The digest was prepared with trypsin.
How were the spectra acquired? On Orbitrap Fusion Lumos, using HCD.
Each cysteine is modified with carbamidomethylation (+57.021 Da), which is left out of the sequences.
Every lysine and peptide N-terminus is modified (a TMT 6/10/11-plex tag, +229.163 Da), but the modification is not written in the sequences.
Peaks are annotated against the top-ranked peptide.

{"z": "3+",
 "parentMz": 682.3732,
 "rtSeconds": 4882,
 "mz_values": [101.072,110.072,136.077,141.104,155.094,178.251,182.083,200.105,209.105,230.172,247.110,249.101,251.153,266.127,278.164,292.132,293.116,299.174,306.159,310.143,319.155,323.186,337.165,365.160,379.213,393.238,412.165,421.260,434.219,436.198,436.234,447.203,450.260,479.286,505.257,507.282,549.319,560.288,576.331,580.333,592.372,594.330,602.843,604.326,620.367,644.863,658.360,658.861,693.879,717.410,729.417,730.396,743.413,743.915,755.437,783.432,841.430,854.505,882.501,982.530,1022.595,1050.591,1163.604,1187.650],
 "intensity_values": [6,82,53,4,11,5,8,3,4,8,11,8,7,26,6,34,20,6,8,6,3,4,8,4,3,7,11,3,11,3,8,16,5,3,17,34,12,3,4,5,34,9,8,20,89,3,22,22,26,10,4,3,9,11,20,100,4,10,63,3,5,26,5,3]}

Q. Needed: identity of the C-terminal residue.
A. Tyrosine (Y).

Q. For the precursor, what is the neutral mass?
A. Neutral mass = 3 × (m/z − 1.00728) = 2044.098 Da.

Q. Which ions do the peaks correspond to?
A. 101.07 -> imm. Q; 110.07 -> imm. H; 136.08 -> imm. Y; 182.08 -> y(1); 200.11 -> internal-QA; 209.11 -> internal-AH; 230.17 -> intact tag; 251.15 -> internal-IH; 266.13 -> internal-HQ; 292.13 -> y(2)-H2O; 293.12 -> y(2)-NH3; 299.17 -> internal-QAV; 306.16 -> internal-PAH; 310.14 -> y(2); 337.17 -> internal-AHQ; 379.21 -> internal-IHQ; 393.24 -> b(1); 421.26 -> internal-AVIH; 434.22 -> internal-PAHQ; 436.23 -> internal-HQAV; 447.20 -> y(3); 450.26 -> b(2); 479.29 -> a(3); 505.26 -> internal-PAHQA; 507.28 -> b(3); 560.29 -> y(4); 592.37 -> a(4); 594.33 -> b(9)++; 604.33 -> internal-PAHQAV; 620.37 -> b(4); 658.36 -> b(10)++; 658.86 -> b(10)++ iso1; 693.88 -> b(11)++; 730.40 -> y(6); 743.41 -> b(12)++; 743.92 -> b(12)++ iso1; 755.44 -> a(5); 783.43 -> b(5); 841.43 -> y(7)-NH3; 854.51 -> a(6); 882.50 -> b(6); 1022.60 -> a(8); 1050.59 -> b(8); 1163.60 -> y(10); 1187.65 -> b(9)

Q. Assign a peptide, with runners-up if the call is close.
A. YGGIYVPAHQAVIHQY (very strong, 99%)

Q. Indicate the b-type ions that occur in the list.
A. b1, b2, b3, b4, b5, b6, b8, b9, b10, b11 and b12.

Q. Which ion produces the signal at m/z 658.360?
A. That's b(10)++ at m/z 658.360, in other words the first 10 residues (YGGIYVPAHQ), charge 2+.

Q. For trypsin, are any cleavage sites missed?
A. No.

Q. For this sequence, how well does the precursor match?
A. Computed m/z 682.3651, giving +11.9 ppm error.